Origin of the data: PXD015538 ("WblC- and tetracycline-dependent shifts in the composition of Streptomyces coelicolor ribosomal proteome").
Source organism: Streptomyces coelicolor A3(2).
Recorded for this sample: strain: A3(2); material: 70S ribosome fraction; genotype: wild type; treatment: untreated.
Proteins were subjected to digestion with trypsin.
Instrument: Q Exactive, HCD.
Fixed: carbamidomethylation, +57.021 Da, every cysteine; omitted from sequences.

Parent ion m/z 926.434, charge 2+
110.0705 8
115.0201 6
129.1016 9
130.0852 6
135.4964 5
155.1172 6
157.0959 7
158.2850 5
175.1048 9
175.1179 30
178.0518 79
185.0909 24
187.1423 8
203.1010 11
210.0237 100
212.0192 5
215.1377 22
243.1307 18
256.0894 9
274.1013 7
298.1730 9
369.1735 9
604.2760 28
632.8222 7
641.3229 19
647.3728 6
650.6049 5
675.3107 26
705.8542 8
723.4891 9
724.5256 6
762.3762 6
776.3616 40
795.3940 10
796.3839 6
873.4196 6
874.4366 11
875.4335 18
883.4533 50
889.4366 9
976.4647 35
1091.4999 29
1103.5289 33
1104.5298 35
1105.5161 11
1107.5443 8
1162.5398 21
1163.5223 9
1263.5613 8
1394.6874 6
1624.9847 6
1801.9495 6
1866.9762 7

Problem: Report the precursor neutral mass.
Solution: The calculation (m/z − 1.00728) × 2 returns 1850.853 Da.

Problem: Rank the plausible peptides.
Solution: TTLGDTTADSLTANNNSR (prob. 99%)

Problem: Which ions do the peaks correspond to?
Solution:
- a2+, 175.1048
- y1+, 175.1179
- b2-H2O+, 185.0909
- b2+, 203.1010
- int(GDT-H2O), 256.0894
- int(GDT), 274.1013
- b3-H2O+, 298.1730
- y5+, 604.2760
- y6+, 675.3107
- y7+, 776.3616
- y8+, 889.4366
- y9+, 976.4647
- y10+, 1091.4999
- y11+, 1162.5398

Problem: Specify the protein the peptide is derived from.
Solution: UPF0182 protein SCO5204 (SCO5204, Q9FCI4), residues 605 to 622.

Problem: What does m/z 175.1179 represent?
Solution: The ion at m/z 175.1179 is y1+, corresponding to the last residue (R), charge 1+.

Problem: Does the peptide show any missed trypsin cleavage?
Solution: No.

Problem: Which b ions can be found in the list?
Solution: b2.